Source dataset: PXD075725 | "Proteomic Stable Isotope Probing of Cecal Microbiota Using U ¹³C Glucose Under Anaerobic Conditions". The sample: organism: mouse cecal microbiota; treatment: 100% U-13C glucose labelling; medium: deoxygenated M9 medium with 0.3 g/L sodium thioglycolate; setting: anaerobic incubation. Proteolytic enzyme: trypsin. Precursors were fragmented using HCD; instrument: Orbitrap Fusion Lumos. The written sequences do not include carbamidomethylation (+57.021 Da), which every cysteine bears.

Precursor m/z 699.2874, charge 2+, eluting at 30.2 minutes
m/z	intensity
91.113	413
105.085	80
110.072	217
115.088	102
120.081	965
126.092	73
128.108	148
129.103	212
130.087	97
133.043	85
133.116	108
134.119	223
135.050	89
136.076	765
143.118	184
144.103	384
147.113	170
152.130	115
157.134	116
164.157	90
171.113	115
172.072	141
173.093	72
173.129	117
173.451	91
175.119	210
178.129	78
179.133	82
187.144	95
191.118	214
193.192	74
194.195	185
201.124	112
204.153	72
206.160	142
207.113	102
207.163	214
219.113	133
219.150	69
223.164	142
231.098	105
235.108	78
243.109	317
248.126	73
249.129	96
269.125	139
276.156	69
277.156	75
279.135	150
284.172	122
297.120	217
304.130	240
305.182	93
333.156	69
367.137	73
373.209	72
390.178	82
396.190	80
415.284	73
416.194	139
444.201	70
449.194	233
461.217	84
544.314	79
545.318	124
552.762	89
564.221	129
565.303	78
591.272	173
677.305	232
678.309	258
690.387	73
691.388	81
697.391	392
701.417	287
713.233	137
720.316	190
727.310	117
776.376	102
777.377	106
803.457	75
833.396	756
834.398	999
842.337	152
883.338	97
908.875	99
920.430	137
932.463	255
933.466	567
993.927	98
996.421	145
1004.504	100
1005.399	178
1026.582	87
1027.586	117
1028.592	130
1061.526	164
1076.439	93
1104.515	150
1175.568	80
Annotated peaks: y1 147.113 | y3 305.182 | y6 727.310 | y7 842.337 | y8 1005.399 | y9 1076.439 | y1-H2O 129.103 | y1-NH3 130.087 | b3-H2O 304.130 | immonium F 120.081 | immonium C(cam) 133.043 | immonium Y 136.076
Best match: GTYAYDFCDTGK
Confidence: 0.99
Elemental formula: C61H84N14O22S; Calculated mass: 1396.5605 Da; Error: -0.2 ppm; Matched intensity: 19%; Neutral mass: 1396.560 Da